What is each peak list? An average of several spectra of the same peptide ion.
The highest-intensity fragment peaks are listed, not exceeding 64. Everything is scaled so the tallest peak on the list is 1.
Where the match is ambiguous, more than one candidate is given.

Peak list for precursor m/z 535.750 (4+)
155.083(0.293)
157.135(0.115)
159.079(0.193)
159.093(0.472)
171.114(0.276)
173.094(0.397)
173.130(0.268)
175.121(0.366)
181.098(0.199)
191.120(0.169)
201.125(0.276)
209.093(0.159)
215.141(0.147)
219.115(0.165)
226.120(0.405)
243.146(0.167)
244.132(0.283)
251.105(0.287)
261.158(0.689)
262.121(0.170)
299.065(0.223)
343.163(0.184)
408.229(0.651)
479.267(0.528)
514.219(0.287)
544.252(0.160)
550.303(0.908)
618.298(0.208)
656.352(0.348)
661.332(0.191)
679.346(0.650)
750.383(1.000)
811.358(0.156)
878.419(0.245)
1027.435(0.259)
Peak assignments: {"261.158": "y2", "408.229": "y3", "479.267": "y4", "550.303": "y5", "679.346": "y6", "750.383": "y7", "243.146": "b2", "811.358": "b7", "1027.435": "b9", "514.219": "b9 2+", "244.132": "y2-NH3", "661.332": "y6-H2O", "226.120": "b2-NH3", "173.130": "SI-CO internal", "191.120": "AF-CO internal", "201.125": "SI internal", "219.115": "AF internal", "251.105": "YS internal", "262.121": "FN internal", "343.163": "AEAA internal"}
Candidate: NKHMNADTDYSIAEAAFNK (confident)
Monoisotopic mass: 2138.9691 Da
Explained intensity: 67%
Bond coverage: 9 of 18
Organism: Escherichia coli
Order not shown by the fragments: N1-K2, H3-D7, T8-D9, Y10-I12, N18-K19

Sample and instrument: Source organism: Escherichia coli. Fragmentation: HCD.